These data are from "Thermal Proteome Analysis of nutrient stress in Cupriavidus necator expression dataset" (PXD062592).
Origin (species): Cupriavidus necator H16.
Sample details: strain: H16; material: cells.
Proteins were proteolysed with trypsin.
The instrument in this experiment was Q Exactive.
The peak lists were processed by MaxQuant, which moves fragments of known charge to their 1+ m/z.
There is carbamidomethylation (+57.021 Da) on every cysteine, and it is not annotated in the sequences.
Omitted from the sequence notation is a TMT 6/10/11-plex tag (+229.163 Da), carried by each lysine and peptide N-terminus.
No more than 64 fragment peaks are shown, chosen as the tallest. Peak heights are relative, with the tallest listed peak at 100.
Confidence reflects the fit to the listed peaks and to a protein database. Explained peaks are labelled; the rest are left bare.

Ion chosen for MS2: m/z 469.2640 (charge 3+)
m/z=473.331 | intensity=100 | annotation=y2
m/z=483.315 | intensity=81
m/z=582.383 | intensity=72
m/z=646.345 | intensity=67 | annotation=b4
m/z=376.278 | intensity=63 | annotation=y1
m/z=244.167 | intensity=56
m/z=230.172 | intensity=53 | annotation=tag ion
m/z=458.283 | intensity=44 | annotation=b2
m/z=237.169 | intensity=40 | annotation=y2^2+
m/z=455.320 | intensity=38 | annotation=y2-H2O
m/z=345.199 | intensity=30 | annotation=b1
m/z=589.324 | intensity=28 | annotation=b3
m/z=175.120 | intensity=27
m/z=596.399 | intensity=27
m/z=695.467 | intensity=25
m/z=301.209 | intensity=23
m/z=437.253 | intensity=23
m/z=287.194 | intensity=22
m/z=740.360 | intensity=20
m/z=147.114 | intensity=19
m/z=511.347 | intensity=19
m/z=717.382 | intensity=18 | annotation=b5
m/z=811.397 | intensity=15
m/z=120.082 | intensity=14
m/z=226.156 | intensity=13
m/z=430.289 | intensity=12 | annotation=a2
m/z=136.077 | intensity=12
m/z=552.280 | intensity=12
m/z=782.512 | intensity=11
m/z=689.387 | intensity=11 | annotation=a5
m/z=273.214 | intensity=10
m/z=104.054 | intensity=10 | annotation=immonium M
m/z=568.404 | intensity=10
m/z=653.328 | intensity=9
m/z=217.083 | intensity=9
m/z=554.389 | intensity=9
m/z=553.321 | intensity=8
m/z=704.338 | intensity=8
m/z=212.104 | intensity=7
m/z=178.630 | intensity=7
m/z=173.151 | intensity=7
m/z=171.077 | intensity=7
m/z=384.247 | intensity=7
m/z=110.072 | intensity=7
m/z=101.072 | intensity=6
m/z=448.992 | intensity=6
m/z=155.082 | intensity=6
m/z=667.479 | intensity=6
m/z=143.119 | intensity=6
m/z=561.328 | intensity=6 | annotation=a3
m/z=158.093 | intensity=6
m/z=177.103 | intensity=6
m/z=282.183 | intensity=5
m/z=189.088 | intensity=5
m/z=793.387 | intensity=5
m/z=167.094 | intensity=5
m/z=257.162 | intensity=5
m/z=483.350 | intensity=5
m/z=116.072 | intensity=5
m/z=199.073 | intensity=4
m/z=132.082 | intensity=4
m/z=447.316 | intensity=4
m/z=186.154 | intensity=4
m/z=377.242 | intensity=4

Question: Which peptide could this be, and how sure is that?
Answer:
  DLMGATDPK (almost certain, 99%)